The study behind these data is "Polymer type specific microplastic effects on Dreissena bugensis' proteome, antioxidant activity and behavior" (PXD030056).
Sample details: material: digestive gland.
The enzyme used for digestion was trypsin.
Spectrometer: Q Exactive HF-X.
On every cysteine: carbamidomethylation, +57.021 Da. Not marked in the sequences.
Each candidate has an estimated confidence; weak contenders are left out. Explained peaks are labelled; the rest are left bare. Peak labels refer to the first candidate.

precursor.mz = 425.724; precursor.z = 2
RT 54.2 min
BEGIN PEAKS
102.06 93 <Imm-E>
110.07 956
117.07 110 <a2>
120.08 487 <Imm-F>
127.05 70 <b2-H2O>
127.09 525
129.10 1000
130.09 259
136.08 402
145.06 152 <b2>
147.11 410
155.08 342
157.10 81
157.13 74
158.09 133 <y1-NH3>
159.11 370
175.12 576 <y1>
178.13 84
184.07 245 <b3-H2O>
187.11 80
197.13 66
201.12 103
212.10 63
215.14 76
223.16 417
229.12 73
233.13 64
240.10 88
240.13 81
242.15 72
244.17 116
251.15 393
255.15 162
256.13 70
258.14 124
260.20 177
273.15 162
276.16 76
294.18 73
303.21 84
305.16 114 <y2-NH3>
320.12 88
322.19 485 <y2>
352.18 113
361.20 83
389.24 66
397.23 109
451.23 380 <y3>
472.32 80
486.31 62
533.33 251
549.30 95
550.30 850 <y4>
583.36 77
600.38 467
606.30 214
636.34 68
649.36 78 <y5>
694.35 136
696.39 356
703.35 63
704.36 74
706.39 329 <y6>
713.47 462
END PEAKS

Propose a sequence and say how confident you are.
GSGVVEFR, probability 99%

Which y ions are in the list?
y1, y2, y3, y4, y5 and y6.

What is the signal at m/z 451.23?
Ion: y3. m/z: 451.23. Corresponds to the last 3 residues (EFR), charge 1+.

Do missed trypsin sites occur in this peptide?
No.